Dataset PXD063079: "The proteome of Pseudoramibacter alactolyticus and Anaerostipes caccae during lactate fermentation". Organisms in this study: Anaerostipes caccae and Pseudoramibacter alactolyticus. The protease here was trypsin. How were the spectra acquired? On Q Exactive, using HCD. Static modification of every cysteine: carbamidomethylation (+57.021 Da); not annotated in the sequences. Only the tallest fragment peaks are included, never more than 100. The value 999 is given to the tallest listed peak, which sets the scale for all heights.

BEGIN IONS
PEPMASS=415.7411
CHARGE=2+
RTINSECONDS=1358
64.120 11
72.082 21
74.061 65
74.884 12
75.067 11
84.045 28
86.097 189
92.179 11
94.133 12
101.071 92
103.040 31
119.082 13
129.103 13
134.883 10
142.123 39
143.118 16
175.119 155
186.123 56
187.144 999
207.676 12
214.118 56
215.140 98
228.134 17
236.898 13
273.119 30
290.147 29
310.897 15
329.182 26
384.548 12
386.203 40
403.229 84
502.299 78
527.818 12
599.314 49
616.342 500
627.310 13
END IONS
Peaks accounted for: 175.119 [y1 +R], 290.147 [y2 +D], 403.229 [y3 +L], 502.299 [y4 +V], 616.342 [y5 +N], 215.140 [b2 +TI], 329.182 [b3 +N], 273.119 [y2-NH3], 386.203 [y3-NH3], 599.314 [y5-NH3], 74.061 [a1], 187.144 [a2], 186.123 [NV-CO internal], 214.118 [NV internal], 228.134 [IN internal], 72.082 [immonium V], 86.097 [immonium L/I]
Candidate: TINVLDR
How sure: 99%
Molecular formula: C35H63N11O12
Theoretical neutral mass: 829.4658 Da
Mass error: +2.3 ppm
Share of listed intensity explained: 87%
Protein match: Pyruvate:ferredoxin oxidoreductase (nifJ, B0MBA7)
Position in protein: 323-329
Organism: Anaerostipes caccae
Order not shown by the fragments: T1-I2